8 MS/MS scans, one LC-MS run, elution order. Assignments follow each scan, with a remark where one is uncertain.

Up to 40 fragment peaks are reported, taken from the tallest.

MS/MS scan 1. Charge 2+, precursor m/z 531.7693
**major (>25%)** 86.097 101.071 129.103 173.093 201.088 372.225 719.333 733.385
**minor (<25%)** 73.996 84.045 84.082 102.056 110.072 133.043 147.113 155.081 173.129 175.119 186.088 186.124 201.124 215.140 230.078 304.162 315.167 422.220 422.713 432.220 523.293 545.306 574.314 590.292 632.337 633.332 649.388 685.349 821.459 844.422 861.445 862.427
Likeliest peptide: AEQTSIQER as its M+1 isotope
Confidence: 0.99
Intensity explained: 54% | Taxon: Mus musculus
Annotated peaks:
imm. E-H2O: 84.045
imm. L/I: 86.097
imm. Q: 101.071
imm. E: 102.056
a2: 173.093
int. SI-CO: 173.129
y1: 175.119
b2: 201.088
int. SI: 201.124
y2: 304.162
y7-H2O++: 422.220
y7-NH3++: 422.713
y3: 432.220
y4: 545.306
y5: 632.337
y6: 733.385
y7-NH3: 844.422
y7: 861.445

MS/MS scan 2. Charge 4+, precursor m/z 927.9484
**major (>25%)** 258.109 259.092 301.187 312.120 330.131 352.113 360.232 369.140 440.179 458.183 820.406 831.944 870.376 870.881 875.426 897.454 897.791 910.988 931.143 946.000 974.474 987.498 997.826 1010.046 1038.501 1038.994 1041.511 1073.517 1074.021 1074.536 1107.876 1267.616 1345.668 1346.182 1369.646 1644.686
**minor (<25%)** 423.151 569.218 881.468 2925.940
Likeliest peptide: EQEAEEAETPSTEEKEAGVGNGTSAPVRLPFSGFR as its M+2 isotope
Confidence: 0.60
Annotated peaks:
b2: 258.109
int. EAE-H2O: 312.120
int. EAE: 330.131
b3-H2O: 369.140
b4-H2O: 440.179
b4: 458.183
b5-H2O: 569.218
y16++: 831.944
y17++: 881.468
y26+++: 897.454
y26+++ isotope: 897.791
y27+++: 931.143
y29+++: 997.826
y26++: 1345.668

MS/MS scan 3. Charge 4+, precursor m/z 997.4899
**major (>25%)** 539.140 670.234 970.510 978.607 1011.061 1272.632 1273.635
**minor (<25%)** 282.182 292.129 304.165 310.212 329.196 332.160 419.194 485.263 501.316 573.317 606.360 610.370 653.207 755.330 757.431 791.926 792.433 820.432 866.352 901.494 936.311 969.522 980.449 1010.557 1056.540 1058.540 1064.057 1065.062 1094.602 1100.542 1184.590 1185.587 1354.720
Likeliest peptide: VTVYQM[Oxidation]SLPSDSTGMEDPTQPHIVGIQSPDQQAALAR as its M+3 isotope
Confidence: 0.30
Close rivals: VTVYQMSLPSDSTGM[Oxidation]EDPTQPHIVGIQSPDQQAALAR as its M+3 isotope (confidence 0.25)
Annotated peaks (top candidate):
b3-H2O: 282.182
y9++: 485.263
y5: 501.316
y7: 757.431
y9: 969.522
y10: 1056.540
y20++: 1064.057
y11: 1184.590
y11 isotope: 1185.587
y13: 1354.720

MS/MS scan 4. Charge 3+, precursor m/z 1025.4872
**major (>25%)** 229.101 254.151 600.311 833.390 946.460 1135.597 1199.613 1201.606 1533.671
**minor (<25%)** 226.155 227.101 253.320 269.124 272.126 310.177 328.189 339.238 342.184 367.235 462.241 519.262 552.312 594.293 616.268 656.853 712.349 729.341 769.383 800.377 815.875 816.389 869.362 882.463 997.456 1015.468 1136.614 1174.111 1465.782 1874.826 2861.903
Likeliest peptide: AEATQDLASGASASSADPMIPGVLGGAEGPM[Oxidation]AK as its M+1 isotope
Confidence: 0.90
Intensity explained: 64%
Annotated peaks:
int. PM: 229.101
int. PGV: 254.151
b3: 272.126
int. PMI: 342.184
int. IPGV: 367.235
y4: 462.241
y5: 519.262
y13++: 600.311
b6: 616.268
y14++: 656.853
b7: 729.341
y9-CH4SO: 769.383
b8: 800.377
y9: 833.390
y10: 946.460
b11-H2O: 997.456
b11: 1015.468
y13: 1199.613
b17: 1533.671
b20: 1874.826

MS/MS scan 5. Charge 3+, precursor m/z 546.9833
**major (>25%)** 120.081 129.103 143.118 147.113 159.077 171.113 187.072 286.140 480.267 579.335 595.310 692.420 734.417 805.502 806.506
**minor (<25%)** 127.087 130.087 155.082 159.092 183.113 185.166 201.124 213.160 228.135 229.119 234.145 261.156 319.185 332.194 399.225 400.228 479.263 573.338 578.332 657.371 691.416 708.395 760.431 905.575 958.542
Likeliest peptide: GLGPLEIHLLPYTSK as its M+1 isotope
Confidence: 0.99
Intensity explained: 30% | Taxon: Mus musculus
Annotated peaks:
y1-H2O: 129.103
y1-NH3: 130.087
a2: 143.118
y1: 147.113
b2: 171.113
b3: 228.135
y2: 234.145
b8-H2O++: 400.228
y5: 595.310
y6: 708.395
y13++: 734.417
y8: 958.542

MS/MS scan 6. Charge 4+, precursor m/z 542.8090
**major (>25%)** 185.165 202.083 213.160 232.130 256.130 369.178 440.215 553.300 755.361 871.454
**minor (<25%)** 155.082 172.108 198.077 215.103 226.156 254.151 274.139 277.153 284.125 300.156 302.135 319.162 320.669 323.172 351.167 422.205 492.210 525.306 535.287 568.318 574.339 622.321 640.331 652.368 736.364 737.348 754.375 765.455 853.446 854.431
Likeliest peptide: no peptide assigned

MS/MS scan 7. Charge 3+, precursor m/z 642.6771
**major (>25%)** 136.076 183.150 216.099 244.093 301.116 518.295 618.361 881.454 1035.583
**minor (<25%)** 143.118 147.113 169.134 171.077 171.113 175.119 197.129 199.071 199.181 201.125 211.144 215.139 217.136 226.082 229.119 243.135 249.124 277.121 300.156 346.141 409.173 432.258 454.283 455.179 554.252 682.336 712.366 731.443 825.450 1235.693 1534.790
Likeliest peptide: NEGIEFSLPLLEEIGHK as its M+1 isotope
Confidence: 0.99
Intensity explained: 68% | Taxon: Mus musculus
Annotated peaks:
int. GI-CO: 143.118
y1: 147.113
int. GI: 171.113
int. LP-CO: 183.150
int. SL: 201.125
int. LP: 211.144
int. IE-CO: 215.139
a2: 216.099
b2-H2O: 226.082
int. IE: 243.135
b2: 244.093
int. EF-CO: 249.124
int. EF: 277.121
int. EGI: 300.156
b3: 301.116
y4: 454.283
y9++: 518.295
y11++: 618.361
y6: 712.366
y7: 825.450
b16-NH3++: 881.454
y9: 1035.583
y11: 1235.693

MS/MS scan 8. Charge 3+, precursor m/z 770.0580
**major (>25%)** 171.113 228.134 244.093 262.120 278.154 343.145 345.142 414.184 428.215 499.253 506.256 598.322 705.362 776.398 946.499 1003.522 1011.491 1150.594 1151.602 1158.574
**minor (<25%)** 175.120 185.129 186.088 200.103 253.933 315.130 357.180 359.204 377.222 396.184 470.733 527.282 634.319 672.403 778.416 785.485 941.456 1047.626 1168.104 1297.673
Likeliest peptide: VAAGDLAPMNAFFGGLAAQEVMK
Confidence: 0.99
Intensity explained: 77% | Taxon: Mus musculus | Specificity: one end was not made by the enzyme
Annotated peaks:
b2: 171.113
int. LA: 185.129
int. NA: 186.088
int. AQ: 200.103
int. GGL: 228.134
int. AGD: 244.093
int. FGG: 262.120
y2: 278.154
int. AAGD: 315.130
int. PMN: 343.145
int. QEV: 357.180
y3: 377.222
b5-H2O: 396.184
int. APMN: 414.184
int. AQEV: 428.215
b6: 527.282
b7: 598.322
y5: 634.319
y6: 705.362
y7: 776.398
y9: 946.499
y10: 1003.522
b11: 1011.491
y11: 1150.594
y11 isotope: 1151.602
b12: 1158.574
y12: 1297.673

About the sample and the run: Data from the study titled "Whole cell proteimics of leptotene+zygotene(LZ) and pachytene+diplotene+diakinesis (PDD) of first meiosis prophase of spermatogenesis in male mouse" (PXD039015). Sample source (organism): Mus musculus. Proteolytic enzyme: trypsin. Mass spectrometer: Q Exactive Plus. Fragmentation method: HCD.